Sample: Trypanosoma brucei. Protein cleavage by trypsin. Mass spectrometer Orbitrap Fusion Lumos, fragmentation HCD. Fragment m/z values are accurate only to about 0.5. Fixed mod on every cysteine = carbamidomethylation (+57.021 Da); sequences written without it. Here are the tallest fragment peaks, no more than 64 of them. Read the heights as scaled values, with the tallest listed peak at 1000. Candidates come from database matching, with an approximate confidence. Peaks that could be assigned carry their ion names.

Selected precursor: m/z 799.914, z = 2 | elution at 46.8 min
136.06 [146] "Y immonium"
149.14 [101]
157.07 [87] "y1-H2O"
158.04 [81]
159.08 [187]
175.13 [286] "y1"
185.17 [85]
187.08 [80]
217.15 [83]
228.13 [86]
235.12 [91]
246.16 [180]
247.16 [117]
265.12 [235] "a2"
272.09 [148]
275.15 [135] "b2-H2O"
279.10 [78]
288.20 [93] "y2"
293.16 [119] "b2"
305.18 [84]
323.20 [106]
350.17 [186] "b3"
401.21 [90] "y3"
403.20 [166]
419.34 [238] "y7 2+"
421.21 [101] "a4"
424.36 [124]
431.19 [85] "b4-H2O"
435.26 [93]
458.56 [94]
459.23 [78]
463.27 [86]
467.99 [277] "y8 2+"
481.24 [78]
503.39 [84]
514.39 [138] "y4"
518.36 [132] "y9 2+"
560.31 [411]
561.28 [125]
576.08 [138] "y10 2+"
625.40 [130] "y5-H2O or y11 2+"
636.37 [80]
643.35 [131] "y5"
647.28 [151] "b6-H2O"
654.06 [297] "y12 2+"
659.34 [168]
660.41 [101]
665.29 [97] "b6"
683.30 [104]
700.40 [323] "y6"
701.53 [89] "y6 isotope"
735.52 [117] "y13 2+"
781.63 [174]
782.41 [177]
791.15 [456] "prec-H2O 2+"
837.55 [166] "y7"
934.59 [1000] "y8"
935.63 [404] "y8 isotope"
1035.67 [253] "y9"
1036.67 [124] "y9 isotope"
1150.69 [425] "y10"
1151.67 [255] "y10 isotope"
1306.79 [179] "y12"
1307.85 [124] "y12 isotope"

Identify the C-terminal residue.
Arginine [R].

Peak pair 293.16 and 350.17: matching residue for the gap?
Delta = 57.01; match: glycine (G) (residue mass 57.02).

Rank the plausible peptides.
EYGVDTPHGELLLR
Match confidence: firm, 99%